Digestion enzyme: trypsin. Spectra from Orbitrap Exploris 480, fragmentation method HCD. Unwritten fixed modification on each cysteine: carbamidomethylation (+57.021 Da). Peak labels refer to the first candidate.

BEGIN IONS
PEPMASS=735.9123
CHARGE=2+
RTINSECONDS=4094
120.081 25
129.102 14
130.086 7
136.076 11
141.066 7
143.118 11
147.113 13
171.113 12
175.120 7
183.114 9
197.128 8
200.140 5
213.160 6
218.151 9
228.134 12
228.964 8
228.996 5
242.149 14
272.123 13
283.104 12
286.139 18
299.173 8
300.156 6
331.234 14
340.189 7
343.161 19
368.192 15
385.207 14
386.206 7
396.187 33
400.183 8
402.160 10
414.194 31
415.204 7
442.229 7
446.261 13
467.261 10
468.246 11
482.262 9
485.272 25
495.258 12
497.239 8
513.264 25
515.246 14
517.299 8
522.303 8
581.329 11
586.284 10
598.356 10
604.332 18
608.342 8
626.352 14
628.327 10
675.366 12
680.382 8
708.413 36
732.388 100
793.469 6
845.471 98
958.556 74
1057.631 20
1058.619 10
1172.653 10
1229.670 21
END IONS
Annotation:
129.102	y1-H2O
130.086	y1-NH3
143.118	internal-GL-CO
147.113	y1
171.113	internal-GL
200.140	y2-H2O
213.160	internal-VI
218.151	y2
228.134	internal-GLG
242.149	b3
272.123	internal-GDV
286.139	internal-LGD
299.173	b4
300.156	internal-ADL
331.234	y3
343.161	internal-GLGD
385.207	internal-LGDV
386.206	a5
396.187	b5-H2O
414.194	b5
446.261	y4
485.272	a6
495.258	b6-H2O
513.264	b6
517.299	y5
598.356	a7
604.332	y6
608.342	b7-H2O
626.352	b7
675.366	y7
732.388	y8
845.471	y9
958.556	y10
1057.631	y11
1172.653	y12
1229.670	y13
Candidates:
1. AGLGDVIIGASADLAK: very strong, 99%
Modified residues: none | Calculated monoisotopic mass: 1469.8090 Da | Precursor error: +0.7 ppm | Bonds covered: 13 of 15 | Order taken from the database: A1-L3